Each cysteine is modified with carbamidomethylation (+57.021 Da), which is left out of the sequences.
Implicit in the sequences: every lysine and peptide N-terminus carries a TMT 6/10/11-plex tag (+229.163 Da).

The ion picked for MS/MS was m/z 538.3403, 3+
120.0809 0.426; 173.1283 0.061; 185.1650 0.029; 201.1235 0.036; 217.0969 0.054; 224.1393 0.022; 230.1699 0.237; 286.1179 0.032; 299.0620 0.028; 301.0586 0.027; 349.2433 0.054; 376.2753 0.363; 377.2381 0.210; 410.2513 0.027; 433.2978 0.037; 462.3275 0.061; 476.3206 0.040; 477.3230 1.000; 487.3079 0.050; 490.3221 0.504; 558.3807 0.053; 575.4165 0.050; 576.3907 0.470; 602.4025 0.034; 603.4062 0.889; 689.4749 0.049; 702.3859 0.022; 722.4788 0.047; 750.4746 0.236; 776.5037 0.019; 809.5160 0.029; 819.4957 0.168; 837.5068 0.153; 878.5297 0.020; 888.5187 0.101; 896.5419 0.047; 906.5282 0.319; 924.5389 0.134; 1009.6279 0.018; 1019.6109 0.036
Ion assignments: y1 +K (376.2753) | y2 +T (477.3230) | y3 +V (576.3907) | y4 +L (689.4749) | y5 +S (776.5037) | b1 +F (377.2381) | b2 +L (490.3221) | b3 +L (603.4062) | b4 +F (750.4746) | b5 +S (837.5068) | b6 +S (924.5389) | y3-H2O (558.3807) | b5-H2O (819.4957) | b6-H2O (906.5282) | b7-H2O (1019.6109) | a1 (349.2433) | a2 (462.3275) | a3 (575.4165) | a4 (722.4788) | a5 (809.5160) | a6 (896.5419) | internal SL-CO (173.1283) | internal SL (201.1235) | imm. F (120.0809) | whole tag (230.1699)
Putative IDs:
1. FLLFSSLVTK	0.99
Mods: only the fixed ones | Residues whose order the peaks leave open: none

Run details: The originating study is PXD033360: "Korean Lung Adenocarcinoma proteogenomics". The sample was taken from Homo sapiens. Recorded for this sample: material: lung tissue; clinical group: never-smoker lung adenocarcinoma without EGFR or ALK alteration; extract: tryptic peptides, high-pH reversed-phase fraction, global proteome; fraction: 24. Protease for the digest: trypsin. Which instrument and fragmentation? Q Exactive and HCD.